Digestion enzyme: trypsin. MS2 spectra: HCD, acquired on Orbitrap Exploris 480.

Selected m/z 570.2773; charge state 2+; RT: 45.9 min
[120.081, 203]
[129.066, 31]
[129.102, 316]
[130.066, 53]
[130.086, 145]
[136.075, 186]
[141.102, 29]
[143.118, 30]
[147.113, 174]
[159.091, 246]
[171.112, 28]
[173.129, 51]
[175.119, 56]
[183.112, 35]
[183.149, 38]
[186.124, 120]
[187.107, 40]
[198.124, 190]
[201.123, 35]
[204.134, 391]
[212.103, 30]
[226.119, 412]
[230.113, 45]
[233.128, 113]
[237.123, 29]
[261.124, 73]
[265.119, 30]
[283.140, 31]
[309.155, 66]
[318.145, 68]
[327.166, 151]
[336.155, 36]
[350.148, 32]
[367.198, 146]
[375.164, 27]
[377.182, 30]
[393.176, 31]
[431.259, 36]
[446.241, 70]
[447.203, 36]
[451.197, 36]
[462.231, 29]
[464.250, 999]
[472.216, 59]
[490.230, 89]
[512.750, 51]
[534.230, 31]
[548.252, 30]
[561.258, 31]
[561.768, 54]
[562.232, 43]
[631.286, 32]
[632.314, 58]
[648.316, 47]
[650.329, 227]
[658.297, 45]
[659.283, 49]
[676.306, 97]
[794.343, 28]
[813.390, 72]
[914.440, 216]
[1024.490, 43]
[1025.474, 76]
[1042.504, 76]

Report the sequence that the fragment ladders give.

Precursor at m/z 570.2773 and 2+, hence neutral mass 1138.540 Da.

Here is the y series, read from the C-terminus and starting from water plus a proton (19.018):
y1 147.113: +128.095 = K
y2 204.134: +57.021 = G
y3 367.198: +163.064 = Y
y4 464.250: +97.052 = P
y5 650.329: +186.079 = W
y6 813.390: +163.061 = Y
y7 914.440: +101.050 = T
y8 1042.504: +128.064 = Q
From the last y ion up to MH+: 97.04 = P

Reading the b ions from the N-terminus, with a proton (1.007) as the start:
b2 226.119: +225.112 = a gap that could be P + Q
b3 327.166: +101.047 = T
b4 490.230: +163.064 = Y
b5 676.306: +186.076 = W

Calculated mass 1138.545 Da; matched peptide PQTYWPYGK.

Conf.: confident, 99%
Ion assignments: 129.102 = y1-H2O; 130.086 = y1-NH3; 136.075 = Y immonium; 147.113 = y1; 159.091 = W immonium; 186.124 = y2-H2O; 187.107 = y2-NH3; 198.124 = a2; 204.134 = y2; 212.103 = internal QT-H2O; 226.119 = b2; 230.113 = internal QT; 233.128 = internal PY-CO; 237.123 = internal TY-CO; 261.124 = internal PY; 265.119 = internal TY; 309.155 = b3-H2O; 318.145 = internal PYG; 327.166 = b3; 350.148 = internal YW; 367.198 = y3; 375.164 = internal QTY-H2O; 393.176 = internal QTY; 446.241 = y4-H2O; 447.203 = internal YWP; 451.197 = internal TYW; 462.231 = a4; 464.250 = y4; 472.216 = b4-H2O; 490.230 = b4; 512.750 = y8-H2O^2; 548.252 = internal TYWP; 561.768 = prec-NH3^2; 648.316 = a5; 650.329 = y5; 658.297 = b5-H2O; 659.283 = b5-NH3; 676.306 = b5; 813.390 = y6; 914.440 = y7; 1024.490 = y8-H2O; 1025.474 = y8-NH3; 1042.504 = y8